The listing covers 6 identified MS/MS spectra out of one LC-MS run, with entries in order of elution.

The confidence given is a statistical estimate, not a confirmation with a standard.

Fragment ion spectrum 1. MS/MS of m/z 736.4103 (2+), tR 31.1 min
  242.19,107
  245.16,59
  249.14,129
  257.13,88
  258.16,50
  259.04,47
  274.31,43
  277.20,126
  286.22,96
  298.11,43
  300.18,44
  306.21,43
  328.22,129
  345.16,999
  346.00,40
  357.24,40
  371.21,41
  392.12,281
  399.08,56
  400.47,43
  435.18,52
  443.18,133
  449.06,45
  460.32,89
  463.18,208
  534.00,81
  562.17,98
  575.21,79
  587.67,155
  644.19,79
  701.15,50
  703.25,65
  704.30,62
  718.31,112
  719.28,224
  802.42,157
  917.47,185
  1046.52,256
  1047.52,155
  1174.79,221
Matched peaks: 575.21 -> y5, 703.25 -> y6 +Q, 802.42 -> y7 +V, 917.47 -> y8 +D, 1046.52 -> y9 +E, 1174.79 -> y10 +K, 587.67 -> y10^2, 644.19 -> y11^2 +I, 701.15 -> y12^2 +I, 298.11 -> b3 +AII, 286.22 -> y2-H2O, 399.08 -> y3-H2O, 1047.52 -> y9 isotope
Candidate: AIIKEDVQASLER (99%)
Calculated mass: 1470.8042 Da | Precursor mass error: +1.2 ppm | Protein: Uncharacterized protein YojF (yojF, O31858) | Position in protein: 3-15 | Taxon: Bacillus subtilis

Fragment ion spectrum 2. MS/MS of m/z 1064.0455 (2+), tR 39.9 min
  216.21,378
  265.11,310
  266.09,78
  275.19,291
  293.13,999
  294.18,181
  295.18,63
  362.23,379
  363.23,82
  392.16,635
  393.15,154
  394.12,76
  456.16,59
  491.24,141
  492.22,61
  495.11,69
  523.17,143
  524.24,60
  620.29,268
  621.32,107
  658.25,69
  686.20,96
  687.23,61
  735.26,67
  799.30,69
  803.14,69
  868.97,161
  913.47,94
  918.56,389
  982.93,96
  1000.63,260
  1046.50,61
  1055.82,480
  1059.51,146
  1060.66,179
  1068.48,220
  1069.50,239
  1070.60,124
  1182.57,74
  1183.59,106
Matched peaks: 275.19 -> y2 +KK, 362.23 -> y3 +S, 491.24 -> y4 +E, 620.29 -> y5 +E, 735.26 -> y6 +D, 1059.51 -> y9 +PNI, 803.14 -> y13^2, 293.13 -> b2 +YE, 392.16 -> b3 +V, 523.17 -> b4 +M, 686.20 -> b5 +Y, 799.30 -> b6 +I, 1068.48 -> b8 +IR, 265.11 -> a2, 495.11 -> a4, 658.25 -> a5, 1055.82 -> precursor-NH3^2, 363.23 -> y3 isotope, 393.15 -> b3 isotope, 492.22 -> y4 isotope, 524.24 -> b4 isotope, 621.32 -> y5 isotope
Candidate: YEVMYIIRPNIDEESKK (99%)
Calculated mass: 2126.0718 Da | Precursor mass error: +2.2 ppm | Protein: Small ribosomal subunit protein bS6 (rpsF, P21468) | Position in protein: 4-20 | Taxon: Bacillus subtilis

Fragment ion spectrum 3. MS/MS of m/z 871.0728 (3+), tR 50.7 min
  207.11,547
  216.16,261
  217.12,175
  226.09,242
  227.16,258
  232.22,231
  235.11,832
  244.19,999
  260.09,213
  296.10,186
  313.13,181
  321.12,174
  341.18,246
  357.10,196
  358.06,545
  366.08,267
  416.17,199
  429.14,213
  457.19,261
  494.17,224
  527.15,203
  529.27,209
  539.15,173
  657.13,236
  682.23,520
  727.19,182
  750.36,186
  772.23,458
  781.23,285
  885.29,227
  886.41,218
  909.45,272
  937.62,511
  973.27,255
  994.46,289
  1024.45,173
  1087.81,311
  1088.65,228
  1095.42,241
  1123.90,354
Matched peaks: 232.22 -> y2 +GR, 682.23 -> y6, 781.23 -> y7 +V, 909.45 -> y8 +K, 1024.45 -> y9 +D, 750.36 -> y13^2, 937.62 -> y16^2 +MDQ, 1087.81 -> y19^2 +GML, 1123.90 -> y20^2 +A, 235.11 -> b2 +YA, 366.08 -> b3 +M, 494.17 -> b5 +AG, 207.11 -> a2, 313.13 -> y5^2 or b6^2, 1095.42 -> y10 or b10-NH3
Candidate: YAMAGMLMDQYLQADKVGTYEGR (99%)
Calculated mass: 2610.1917 Da | Precursor mass error: +1.9 ppm | Protein: Quinol oxidase subunit 2 (qoxA, P34957) | Position in protein: 188-210 | Taxon: Bacillus subtilis

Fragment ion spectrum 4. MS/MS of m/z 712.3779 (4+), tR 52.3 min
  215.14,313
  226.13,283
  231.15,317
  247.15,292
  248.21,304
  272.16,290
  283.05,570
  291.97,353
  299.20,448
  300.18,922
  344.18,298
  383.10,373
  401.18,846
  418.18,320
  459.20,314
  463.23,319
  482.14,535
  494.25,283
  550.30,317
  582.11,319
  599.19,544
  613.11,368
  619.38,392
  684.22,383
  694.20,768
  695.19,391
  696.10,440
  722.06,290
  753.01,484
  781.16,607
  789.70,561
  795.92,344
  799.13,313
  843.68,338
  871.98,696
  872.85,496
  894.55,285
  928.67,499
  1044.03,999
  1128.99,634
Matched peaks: 459.20 -> y4, 894.55 -> y8, 722.06 -> y13^2, 482.14 -> y13^3, 843.68 -> y15^2 +IE, 871.98 -> y16^2 +G, 928.67 -> y17^2 +I, 1044.03 -> y19^2 +TE, 696.10 -> y19^3, 1128.99 -> y21^2 +GI, 753.01 -> y21^3, 300.18 -> b3 +GNQ, 463.23 -> b4 +Y, 272.16 -> a3
Candidate: GNQYQGITEIGIEHLDLALANHAQIK (90%)
Calculated mass: 2845.4723 Da | Precursor mass error: +3.6 ppm | Protein: N-acetyl-S-hydroxy-L-cysteine reductase (cmoI, O34639) | Position in protein: 64-89 | Taxon: Bacillus subtilis

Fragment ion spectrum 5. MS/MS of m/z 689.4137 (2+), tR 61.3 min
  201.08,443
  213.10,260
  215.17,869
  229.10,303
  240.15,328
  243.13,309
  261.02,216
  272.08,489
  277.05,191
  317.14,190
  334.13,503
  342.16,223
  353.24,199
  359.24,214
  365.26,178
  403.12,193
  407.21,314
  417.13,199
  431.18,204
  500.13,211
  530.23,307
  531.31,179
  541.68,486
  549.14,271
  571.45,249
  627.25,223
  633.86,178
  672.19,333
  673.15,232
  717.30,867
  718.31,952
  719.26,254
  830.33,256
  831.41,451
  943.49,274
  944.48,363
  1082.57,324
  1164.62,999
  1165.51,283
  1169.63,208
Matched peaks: 365.26 -> y3 +FAK, 549.14 -> y5 +AL, 717.30 -> y7 +PA, 359.24 -> y7^2, 830.33 -> y8 +I, 943.49 -> y9 +L, 215.17 -> b2 +TI, 272.08 -> b3 +G, 417.13 -> b4-H2O, 530.23 -> b5-H2O
Candidate: TIGYLIPAALFAK (99%)
Calculated mass: 1376.8068 Da | Precursor mass error: +4.4 ppm | Protein: 3'-5' exonuclease DinG (dinG, P54394) | Position in protein: 291-303 | Taxon: Bacillus subtilis

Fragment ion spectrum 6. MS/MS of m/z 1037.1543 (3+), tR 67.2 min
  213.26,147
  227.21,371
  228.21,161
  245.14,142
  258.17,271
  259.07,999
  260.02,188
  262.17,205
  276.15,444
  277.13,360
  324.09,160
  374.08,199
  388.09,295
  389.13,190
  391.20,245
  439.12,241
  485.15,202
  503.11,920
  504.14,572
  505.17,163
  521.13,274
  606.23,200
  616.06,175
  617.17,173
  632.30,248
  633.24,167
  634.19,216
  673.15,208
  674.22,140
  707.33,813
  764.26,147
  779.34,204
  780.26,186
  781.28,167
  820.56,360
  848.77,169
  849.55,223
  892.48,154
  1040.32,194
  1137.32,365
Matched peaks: 276.15 -> y2 +EK, 391.20 -> y3 +D, 632.30 -> y5 +KL, 779.34 -> y6 +F, 892.48 -> y7 +L, 707.33 -> y11^2, 521.13 -> b4, 634.19 -> b5 +L, 1040.32 -> b9, 849.55 -> b15^2, 258.17 -> y2-H2O, 374.08 -> y3-NH3, 388.09 -> b3-H2O, 503.11 -> b4-H2O, 673.15 -> b6-H2O, 606.23 -> a5, 259.07 -> b2-H2O or y2-NH3
Candidate: EM[+15.9949]EDLGFSDFNLGPEPEFFLFKLDEK (90%)
Calculated mass: 3108.4314 Da | Precursor mass error: +3.1 ppm | Protein: Glutamine synthetase (glnA, P12425) | Position in protein: 118-143 | Taxon: Bacillus subtilis

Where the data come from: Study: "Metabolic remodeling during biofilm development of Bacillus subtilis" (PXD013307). Sample species: Bacillus subtilis subsp. subtilis NCIB 3610 = ATCC 6051 = DSM 10. Sample details: strain: NCIB 3610; material: pellicle biofilm cells; time: 28 h. Protease for the digest: trypsin. Fragmentation: HCD. Fragment m/z values are accurate only to about 0.5.